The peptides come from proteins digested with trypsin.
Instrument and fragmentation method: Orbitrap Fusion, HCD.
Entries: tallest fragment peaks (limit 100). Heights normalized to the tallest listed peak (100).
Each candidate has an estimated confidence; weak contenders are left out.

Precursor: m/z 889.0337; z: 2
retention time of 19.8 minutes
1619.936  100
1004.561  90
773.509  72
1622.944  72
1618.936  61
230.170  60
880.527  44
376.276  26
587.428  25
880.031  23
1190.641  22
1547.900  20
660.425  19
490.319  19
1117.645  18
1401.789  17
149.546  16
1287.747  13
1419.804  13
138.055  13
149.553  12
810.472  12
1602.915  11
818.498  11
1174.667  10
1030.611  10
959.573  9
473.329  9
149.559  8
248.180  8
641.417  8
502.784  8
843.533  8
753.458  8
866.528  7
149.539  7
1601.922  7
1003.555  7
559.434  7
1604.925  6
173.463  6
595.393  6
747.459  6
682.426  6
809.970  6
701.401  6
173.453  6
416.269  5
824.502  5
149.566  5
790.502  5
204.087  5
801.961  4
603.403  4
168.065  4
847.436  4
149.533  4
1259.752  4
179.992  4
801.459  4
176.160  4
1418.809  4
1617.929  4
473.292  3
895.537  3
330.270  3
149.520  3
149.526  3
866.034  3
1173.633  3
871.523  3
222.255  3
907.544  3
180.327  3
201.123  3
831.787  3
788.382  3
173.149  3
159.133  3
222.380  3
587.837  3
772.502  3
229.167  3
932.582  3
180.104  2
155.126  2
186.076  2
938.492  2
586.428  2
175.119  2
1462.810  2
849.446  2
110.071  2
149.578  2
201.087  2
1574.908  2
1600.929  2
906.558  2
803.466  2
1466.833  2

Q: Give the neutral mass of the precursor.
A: It comes to 1776.053 Da, via (m/z − 1.00728) × 2.

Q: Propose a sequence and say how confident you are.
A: [+229.1629]-K[+229.1629]C[+57.0215]AADLGLNK[+229.1629], 99%

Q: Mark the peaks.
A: b5 (1004.561); y5 (773.509); whole tag (230.170); prec-17^2+ (880.527); y1 (376.276); b1 (587.428); prec-18^2+ (880.031); y9 (1190.641); y4 (660.425); y2 (490.319); b6 (1117.645); b9 (1401.789); b8 (1287.747); b3 (818.498); b7 (1174.667); y8 (1030.611); y7 (959.573); b5^2+ (502.784); a1 (559.434); b2 (747.459); b9^2+ (701.401); a3 (790.502); y3 (603.403); a8 (1259.752); y2-17 (473.292); b4-18 (871.523); b7^2+ (587.837)

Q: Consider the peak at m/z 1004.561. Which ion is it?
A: m/z 1004.561 = b5; the first 5 residues (KCAAD), charge 1+.

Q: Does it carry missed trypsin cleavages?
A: It contains 1, located after K1.

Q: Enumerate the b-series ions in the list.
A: b1, b2, b3, b5, b6, b7, b8 and b9.

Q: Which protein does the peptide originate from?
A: Adenosine 5'-monophosphoramidase HINT1 (HINT1, P49773), residues 83 to 92.